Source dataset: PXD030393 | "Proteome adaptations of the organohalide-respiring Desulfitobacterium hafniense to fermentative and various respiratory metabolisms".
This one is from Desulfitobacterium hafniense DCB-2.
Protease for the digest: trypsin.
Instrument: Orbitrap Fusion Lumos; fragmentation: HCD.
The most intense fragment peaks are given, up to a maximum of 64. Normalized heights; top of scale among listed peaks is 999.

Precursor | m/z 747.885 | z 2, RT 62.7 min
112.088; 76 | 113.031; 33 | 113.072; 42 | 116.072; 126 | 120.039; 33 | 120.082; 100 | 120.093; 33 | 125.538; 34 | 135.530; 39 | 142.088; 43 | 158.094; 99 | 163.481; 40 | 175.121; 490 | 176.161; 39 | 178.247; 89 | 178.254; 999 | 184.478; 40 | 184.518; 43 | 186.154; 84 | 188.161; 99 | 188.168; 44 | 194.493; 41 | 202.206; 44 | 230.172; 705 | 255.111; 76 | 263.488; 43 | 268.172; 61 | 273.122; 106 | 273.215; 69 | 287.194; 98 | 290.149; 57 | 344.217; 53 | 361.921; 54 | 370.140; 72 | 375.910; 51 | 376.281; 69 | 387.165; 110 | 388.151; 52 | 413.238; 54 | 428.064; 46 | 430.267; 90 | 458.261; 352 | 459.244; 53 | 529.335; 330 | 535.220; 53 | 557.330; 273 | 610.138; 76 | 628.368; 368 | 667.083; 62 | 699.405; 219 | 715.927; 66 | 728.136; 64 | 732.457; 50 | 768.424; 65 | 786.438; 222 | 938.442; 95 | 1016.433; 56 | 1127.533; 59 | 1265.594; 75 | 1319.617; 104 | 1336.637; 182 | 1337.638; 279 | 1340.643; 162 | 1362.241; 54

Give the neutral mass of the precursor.
1493.755 Da, where the mass equals 2 times (m/z − 1.00728).

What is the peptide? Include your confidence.
* (tmt)-GGNVAASFGTNDR - 0.99

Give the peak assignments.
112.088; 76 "imm. R-NH3" | 113.031; 33 "n/a" | 113.072; 42 "n/a" | 116.072; 126 "n/a" | 120.039; 33 "n/a" | 120.082; 100 "imm. F" | 120.093; 33 "n/a" | 125.538; 34 "n/a" | 135.530; 39 "n/a" | 142.088; 43 "n/a" | 158.094; 99 "y1-NH3+" | 163.481; 40 "n/a" | 175.121; 490 "y1+" | 176.161; 39 "n/a" | 178.247; 89 "n/a" | 178.254; 999 "n/a" | 184.478; 40 "n/a" | 184.518; 43 "n/a" | 186.154; 84 "n/a" | 188.161; 99 "n/a" | 188.168; 44 "n/a" | 194.493; 41 "n/a" | 202.206; 44 "n/a" | 230.172; 705 "whole tag" | 255.111; 76 "n/a" | 263.488; 43 "n/a" | 268.172; 61 "n/a" | 273.122; 106 "y2-NH3+" | 273.215; 69 "n/a" | 287.194; 98 "b1+" | 290.149; 57 "y2+" | 344.217; 53 "b2+" | 361.921; 54 "n/a" | 370.140; 72 "n/a" | 375.910; 51 "n/a" | 376.281; 69 "n/a" | 387.165; 110 "y3-NH3+" | 388.151; 52 "int GTND" | 413.238; 54 "n/a" | 428.064; 46 "n/a" | 430.267; 90 "a3+" | 458.261; 352 "b3+" | 459.244; 53 "n/a" | 529.335; 330 "a4+" | 535.220; 53 "n/a" | 557.330; 273 "b4+" | 610.138; 76 "n/a" | 628.368; 368 "b5+" | 667.083; 62 "n/a" | 699.405; 219 "b6+" | 715.927; 66 "n/a" | 728.136; 64 "n/a" | 732.457; 50 "n/a" | 768.424; 65 "b7-H2O+" | 786.438; 222 "b7+" | 938.442; 95 "y9+" | 1016.433; 56 "n/a" | 1127.533; 59 "n/a" | 1265.594; 75 "n/a" | 1319.617; 104 "n/a" | 1336.637; 182 "n/a" | 1337.638; 279 "n/a" | 1340.643; 162 "n/a" | 1362.241; 54 "n/a"

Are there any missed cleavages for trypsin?
No site was missed.

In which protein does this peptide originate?
histidine kinase (Dhaf_3738, B8FRJ4), residues 98 to 110.

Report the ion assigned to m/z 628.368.
The signal at m/z 628.368 is annotated b5+: the first 5 residues (GGNVA), charge 1+.